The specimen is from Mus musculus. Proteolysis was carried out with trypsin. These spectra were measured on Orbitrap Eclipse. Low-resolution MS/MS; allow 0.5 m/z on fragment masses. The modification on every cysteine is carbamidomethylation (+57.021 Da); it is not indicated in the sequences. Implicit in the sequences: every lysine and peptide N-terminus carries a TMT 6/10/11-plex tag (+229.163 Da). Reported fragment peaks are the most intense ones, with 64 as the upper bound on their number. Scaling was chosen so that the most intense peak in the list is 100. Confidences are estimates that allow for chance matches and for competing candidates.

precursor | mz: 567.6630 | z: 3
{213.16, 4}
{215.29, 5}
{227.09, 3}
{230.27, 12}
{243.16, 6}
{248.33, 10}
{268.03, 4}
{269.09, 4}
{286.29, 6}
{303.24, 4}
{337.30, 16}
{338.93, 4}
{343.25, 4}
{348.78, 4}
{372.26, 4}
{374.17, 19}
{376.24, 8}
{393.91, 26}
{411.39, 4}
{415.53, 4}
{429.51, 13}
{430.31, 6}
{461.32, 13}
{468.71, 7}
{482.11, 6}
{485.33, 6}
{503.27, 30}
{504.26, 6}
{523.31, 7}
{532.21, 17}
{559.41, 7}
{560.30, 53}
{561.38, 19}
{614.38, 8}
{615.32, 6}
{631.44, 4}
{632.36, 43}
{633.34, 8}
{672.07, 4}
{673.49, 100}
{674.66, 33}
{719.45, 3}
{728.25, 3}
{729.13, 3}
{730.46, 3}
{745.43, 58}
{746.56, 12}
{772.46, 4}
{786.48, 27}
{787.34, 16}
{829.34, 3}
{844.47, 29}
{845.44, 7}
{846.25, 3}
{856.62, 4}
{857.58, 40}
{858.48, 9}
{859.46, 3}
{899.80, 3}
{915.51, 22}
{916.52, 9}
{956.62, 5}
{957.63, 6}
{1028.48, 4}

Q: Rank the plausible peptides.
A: SGSVLLAVLEEAQR (high)

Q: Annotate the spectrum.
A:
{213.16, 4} [none]
{215.29, 5} [none]
{227.09, 3} [none]
{230.27, 12} [none]
{243.16, 6} [none]
{248.33, 10} [none]
{268.03, 4} [none]
{269.09, 4} [none]
{286.29, 6} [none]
{303.24, 4} [y2]
{337.30, 16} [b5^2+]
{338.93, 4} [none]
{343.25, 4} [none]
{348.78, 4} [none]
{372.26, 4} [none]
{374.17, 19} [y3 or b2]
{376.24, 8} [none]
{393.91, 26} [b6^2+]
{411.39, 4} [none]
{415.53, 4} [none]
{429.51, 13} [b7^2+]
{430.31, 6} [none]
{461.32, 13} [b3]
{468.71, 7} [none]
{482.11, 6} [none]
{485.33, 6} [y4-H2O]
{503.27, 30} [y4]
{504.26, 6} [y4 13C]
{523.31, 7} [none]
{532.21, 17} [none]
{559.41, 7} [none]
{560.30, 53} [b4]
{561.38, 19} [b4 13C]
{614.38, 8} [y5-H2O]
{615.32, 6} [none]
{631.44, 4} [none]
{632.36, 43} [y5]
{633.34, 8} [y5 13C]
{672.07, 4} [none]
{673.49, 100} [b5]
{674.66, 33} [b5 13C]
{719.45, 3} [none]
{728.25, 3} [none]
{729.13, 3} [none]
{730.46, 3} [none]
{745.43, 58} [y6]
{746.56, 12} [y6 13C]
{772.46, 4} [none]
{786.48, 27} [b6]
{787.34, 16} [b6 13C]
{829.34, 3} [none]
{844.47, 29} [y7]
{845.44, 7} [y7 13C]
{846.25, 3} [none]
{856.62, 4} [none]
{857.58, 40} [b7]
{858.48, 9} [b7 13C]
{859.46, 3} [none]
{899.80, 3} [none]
{915.51, 22} [y8]
{916.52, 9} [y8 13C]
{956.62, 5} [b8]
{957.63, 6} [none]
{1028.48, 4} [none]

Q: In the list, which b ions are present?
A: b3, b4, b5, b6, b7 and b8.